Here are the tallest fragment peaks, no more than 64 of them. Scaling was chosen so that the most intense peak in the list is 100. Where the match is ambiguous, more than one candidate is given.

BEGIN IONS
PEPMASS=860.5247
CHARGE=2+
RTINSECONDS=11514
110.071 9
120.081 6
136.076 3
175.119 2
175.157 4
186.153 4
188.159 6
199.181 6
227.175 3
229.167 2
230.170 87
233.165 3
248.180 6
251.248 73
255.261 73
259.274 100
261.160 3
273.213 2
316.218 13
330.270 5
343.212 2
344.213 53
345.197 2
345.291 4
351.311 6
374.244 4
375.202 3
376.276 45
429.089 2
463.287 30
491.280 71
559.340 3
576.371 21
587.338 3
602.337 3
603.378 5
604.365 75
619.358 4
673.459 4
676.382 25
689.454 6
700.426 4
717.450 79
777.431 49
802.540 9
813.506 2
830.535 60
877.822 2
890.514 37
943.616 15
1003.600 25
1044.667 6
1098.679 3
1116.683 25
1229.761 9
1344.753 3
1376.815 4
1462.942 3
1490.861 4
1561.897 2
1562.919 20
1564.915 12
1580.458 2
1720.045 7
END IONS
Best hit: [TMT6plex]-NFILLITGQDK[TMT6plex]
How sure: 0.99
Modifications: a TMT 6/10/11-plex tag on the N-terminus and a TMT 6/10/11-plex tag on K11
Formula: C74[13C]8H136N16[15N]2O21
Calculated monoisotopic mass: 1719.0337 Da
Precursor error: +0.7 ppm
Backbone bonds with an ion: 9 of 10
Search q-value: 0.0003
Precursor neutral mass: 1719.035 Da
Order not fixed by the main ion series: Q9-D10
Annotation:
230.170 → tag ion
717.450 → b4
604.365 → b3
491.280 → b2
830.535 → b5
344.213 → b1
777.431 → y5
376.276 → y1
890.514 → y6
463.287 → a2
1116.683 → y8
1003.600 → y7
676.382 → y4
576.371 → a3
943.616 → b6
316.218 → a1
802.540 → a5
1720.045 → parent
1044.667 → b7
120.081 → imm(F)
689.454 → a4
199.181 → IL-CO internal
619.358 → y3
374.244 → FIL internal
700.426 → b4-NH3
587.338 → b3-NH3
261.160 → FI internal
233.165 → FI-CO internal
602.337 → y3-NH3
227.175 → IL internal
1098.679 → y8-H2O
813.506 → b5-NH3

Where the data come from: Sample source (organism): Mytilus galloprovincialis. Recorded for this sample: run type: fraction series; material: gills; mixed conditions: control, solvent control (acetone) and TDCPP 10 µg/L at 7 and 28 days; extract: high pH reversed-phase peptide fraction; fraction: fraction 8. Enzymatic digestion was performed using trypsin. The instrument used was LTQ Orbitrap Elite.